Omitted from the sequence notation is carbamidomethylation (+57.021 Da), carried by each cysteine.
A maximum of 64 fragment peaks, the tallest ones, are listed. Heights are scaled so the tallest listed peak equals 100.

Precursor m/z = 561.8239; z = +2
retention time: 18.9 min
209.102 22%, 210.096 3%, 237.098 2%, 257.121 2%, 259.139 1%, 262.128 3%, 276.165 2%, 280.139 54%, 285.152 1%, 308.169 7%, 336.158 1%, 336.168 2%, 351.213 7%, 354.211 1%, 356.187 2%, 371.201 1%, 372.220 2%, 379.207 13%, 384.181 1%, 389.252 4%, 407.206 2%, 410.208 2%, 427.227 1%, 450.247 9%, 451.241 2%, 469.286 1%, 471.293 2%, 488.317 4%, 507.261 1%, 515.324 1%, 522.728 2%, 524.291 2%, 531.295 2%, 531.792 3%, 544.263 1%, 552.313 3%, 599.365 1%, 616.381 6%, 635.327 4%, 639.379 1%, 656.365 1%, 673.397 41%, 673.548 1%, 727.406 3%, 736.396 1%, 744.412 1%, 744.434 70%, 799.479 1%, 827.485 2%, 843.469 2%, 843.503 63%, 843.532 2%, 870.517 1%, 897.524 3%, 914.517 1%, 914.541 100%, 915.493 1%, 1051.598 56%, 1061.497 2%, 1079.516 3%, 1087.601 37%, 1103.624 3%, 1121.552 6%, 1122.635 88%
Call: AHAVAGQVLTR
Reliability: very high
Next best: n/a
Intensity explained: 84%
Bond coverage: 9 of 10
Order not shown by the fragments: T10-R11
Peaks accounted for:
  209.102 b_2
  257.121 internal AGQ
  259.139 y_2-NH3
  262.128 b_3-H2O
  276.165 y_2
  280.139 b_3
  308.169 internal HAV
  351.213 a_4
  372.220 y_3-NH3
  379.207 b_4
  389.252 y_3
  450.247 b_5
  471.293 y_4-NH3
  488.317 y_4
  507.261 b_6
  616.381 y_5
  635.327 b_7
  656.365 y_6-NH3
  673.397 y_6
  727.406 y_7-NH3
  744.434 y_7
  843.503 y_8
  897.524 y_9-NH3
  914.541 y_9
  1051.598 y_10
  1122.635 precursor

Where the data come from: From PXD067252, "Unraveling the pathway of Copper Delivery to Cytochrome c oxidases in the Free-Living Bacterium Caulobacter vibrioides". This one is from Caulobacter vibrioides NA1000. Sample details: strain: NA1000; material: whole cells. Proteolysis: trypsin. The instrument was timsTOF Pro.